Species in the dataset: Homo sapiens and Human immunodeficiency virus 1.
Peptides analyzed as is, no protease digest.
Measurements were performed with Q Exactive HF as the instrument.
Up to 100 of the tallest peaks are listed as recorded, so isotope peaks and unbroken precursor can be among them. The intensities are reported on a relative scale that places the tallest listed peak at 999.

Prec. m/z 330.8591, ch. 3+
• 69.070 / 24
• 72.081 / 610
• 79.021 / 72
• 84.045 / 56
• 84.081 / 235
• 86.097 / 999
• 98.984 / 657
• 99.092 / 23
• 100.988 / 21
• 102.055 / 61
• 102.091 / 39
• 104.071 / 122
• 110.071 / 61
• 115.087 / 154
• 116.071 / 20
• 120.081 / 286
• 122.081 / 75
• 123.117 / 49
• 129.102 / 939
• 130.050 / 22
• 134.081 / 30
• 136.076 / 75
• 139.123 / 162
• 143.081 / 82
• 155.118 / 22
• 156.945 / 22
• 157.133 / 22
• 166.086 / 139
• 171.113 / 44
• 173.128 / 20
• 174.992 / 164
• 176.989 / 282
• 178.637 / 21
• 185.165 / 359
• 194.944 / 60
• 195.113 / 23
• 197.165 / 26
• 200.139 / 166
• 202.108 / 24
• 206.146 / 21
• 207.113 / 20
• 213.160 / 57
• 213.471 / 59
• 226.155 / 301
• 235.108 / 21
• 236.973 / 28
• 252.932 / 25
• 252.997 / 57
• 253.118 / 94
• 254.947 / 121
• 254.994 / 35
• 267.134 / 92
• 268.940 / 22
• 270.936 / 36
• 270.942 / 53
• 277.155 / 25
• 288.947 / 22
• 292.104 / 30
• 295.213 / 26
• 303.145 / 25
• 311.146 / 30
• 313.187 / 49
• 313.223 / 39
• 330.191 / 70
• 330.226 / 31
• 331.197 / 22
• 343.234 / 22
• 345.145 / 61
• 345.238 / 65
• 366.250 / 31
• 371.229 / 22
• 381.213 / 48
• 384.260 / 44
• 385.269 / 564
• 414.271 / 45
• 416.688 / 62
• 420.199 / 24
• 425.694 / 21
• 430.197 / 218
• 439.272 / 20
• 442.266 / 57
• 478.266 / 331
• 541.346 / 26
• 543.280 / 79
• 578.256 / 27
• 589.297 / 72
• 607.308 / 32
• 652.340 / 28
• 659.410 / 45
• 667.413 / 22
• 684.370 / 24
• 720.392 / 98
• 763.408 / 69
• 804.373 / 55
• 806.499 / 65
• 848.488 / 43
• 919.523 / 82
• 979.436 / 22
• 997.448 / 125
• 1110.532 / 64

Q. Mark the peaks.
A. y1 +F = 166.09, y2 +S = 253.12, y3 +K = 381.21, y4 +P = 478.27, y5 +E = 607.31, y6 +L = 720.39, y7 +K = 848.49, y8 +A = 919.52, b2 +AA = 143.08, b4 +KL = 384.26, y2-H2O = 235.11, y5-H2O = 589.30, b4-H2O = 366.25, a2 = 115.09, PKS internal = 313.19, AKL internal = 313.22, KLE internal = 371.23, AKLE internal = 442.27, immonium E-H2O = 84.05, immonium K-NH3 = 84.08, immonium L/I = 86.10, immonium E = 102.06, immonium F = 120.08

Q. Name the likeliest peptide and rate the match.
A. AAKLEPKSF, probability 0.99

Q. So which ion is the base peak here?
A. m/z 86.097: immonium L/I, the immonium ion of leucine or isoleucine.

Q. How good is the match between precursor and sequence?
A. Calculated m/z: 330.8588; error: +0.9 ppm.